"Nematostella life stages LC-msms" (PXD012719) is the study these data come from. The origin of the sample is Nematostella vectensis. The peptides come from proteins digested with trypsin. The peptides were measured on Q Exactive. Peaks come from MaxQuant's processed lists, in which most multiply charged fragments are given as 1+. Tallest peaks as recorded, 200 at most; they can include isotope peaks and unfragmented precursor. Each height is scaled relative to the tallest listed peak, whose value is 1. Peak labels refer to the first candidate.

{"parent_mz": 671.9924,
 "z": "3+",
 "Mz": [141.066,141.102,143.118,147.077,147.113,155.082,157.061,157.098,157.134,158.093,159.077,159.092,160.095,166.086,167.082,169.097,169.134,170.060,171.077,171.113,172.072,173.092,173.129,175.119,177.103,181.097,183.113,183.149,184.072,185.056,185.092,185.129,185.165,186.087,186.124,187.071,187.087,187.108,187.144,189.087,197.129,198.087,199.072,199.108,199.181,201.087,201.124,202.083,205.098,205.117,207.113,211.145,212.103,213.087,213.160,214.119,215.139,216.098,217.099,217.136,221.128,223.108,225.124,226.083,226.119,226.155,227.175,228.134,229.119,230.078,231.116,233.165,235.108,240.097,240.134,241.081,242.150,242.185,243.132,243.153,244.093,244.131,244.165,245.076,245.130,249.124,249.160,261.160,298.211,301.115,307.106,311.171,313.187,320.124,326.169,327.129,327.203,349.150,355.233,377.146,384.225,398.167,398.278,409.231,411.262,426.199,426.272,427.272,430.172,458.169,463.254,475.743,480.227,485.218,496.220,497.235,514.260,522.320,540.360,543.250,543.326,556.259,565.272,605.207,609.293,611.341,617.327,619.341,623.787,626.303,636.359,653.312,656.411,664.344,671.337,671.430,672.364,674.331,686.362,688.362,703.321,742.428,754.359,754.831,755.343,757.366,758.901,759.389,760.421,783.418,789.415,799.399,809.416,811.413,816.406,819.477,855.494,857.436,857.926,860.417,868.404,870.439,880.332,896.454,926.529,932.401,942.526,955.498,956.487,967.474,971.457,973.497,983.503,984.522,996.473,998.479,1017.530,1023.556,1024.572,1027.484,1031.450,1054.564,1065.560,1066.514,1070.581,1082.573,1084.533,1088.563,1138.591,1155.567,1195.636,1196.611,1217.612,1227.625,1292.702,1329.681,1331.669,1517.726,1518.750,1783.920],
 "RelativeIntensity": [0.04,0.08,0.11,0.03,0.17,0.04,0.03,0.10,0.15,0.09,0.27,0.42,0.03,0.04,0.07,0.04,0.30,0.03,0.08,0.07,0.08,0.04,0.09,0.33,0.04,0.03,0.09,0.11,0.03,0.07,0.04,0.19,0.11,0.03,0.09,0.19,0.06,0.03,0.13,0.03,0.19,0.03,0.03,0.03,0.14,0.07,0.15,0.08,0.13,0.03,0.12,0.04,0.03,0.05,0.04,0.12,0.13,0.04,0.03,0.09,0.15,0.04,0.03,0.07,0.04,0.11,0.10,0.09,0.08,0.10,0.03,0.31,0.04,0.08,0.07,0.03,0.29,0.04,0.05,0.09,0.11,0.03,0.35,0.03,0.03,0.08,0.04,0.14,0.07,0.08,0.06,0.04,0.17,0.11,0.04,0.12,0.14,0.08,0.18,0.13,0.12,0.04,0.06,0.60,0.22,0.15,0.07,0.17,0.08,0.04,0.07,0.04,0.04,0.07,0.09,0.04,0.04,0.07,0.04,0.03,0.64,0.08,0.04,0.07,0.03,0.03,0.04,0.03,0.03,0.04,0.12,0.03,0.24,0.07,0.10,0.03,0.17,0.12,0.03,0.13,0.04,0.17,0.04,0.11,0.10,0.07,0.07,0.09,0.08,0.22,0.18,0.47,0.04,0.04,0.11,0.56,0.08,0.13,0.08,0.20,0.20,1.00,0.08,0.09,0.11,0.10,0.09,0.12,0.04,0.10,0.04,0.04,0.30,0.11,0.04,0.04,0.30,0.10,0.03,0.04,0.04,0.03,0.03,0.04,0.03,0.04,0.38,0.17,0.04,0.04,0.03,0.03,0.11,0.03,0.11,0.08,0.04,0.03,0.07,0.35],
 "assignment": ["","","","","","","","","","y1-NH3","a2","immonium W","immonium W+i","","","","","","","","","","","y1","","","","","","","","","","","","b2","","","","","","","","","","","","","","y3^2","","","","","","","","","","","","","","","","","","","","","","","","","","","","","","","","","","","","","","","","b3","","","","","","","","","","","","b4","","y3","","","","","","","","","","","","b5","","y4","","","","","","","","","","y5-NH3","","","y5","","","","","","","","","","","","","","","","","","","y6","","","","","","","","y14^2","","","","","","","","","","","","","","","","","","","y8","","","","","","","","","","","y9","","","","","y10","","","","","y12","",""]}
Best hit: DANPVWNEAFSFNIPHR
Certainty: very high
Modified residues: none
Formula: C92H128N26O26
Calculated mass: 2012.9493 Da
Error: +3.0 ppm
Explained intensity: 16%
Bond coverage: 12 of 16
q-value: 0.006